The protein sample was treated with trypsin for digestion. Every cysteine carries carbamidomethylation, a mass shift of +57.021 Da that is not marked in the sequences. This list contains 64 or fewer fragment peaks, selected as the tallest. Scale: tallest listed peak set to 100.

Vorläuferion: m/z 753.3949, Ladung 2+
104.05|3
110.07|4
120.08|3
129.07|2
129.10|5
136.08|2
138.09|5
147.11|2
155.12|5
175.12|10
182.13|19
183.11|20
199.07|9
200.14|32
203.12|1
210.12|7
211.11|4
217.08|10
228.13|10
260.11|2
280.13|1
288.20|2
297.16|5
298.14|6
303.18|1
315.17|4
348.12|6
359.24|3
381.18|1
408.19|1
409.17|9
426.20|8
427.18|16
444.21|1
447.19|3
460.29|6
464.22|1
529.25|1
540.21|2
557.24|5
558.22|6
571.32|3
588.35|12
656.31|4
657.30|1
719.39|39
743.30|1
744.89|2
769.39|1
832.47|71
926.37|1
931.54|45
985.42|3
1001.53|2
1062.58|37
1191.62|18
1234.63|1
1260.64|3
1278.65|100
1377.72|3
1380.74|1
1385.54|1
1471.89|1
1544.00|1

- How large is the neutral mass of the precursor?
  Mass (neutral) 1504.775 Da, computed as (m/z − 1.00728) × 2.

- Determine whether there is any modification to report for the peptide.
  Negative.

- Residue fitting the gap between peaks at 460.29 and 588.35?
  Gap: 128.06 | Match: glutamine (Q) | Residue mass: 128.06

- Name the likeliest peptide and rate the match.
  QVSEMVLMQTALR - very strong

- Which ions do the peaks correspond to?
  104.05: imm. M
175.12: y1
199.07: internal SE-H2O
200.14: a2
210.12: b2-H2O
211.11: b2-NH3
217.08: internal SE
228.13: b2
260.11: internal MQ
288.20: y2
297.16: b3-H2O
298.14: b3-NH3
315.17: b3
348.12: internal SEM
359.24: y3
426.20: b4-H2O
427.18: b4-NH3
444.21: b4
447.19: internal VSEM
460.29: y4
557.24: b5-H2O
558.22: b5-NH3
571.32: y5-NH3
588.35: y5
656.31: b6-H2O
719.39: y6
769.39: b7-H2O
832.47: y7
931.54: y8
1062.58: y9
1191.62: y10
1260.64: y11-H2O
1278.65: y11
1377.72: y12

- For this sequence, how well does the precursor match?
  The computed m/z is 753.3944; the error is therefore +0.7 ppm.

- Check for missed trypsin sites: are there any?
  No site was missed.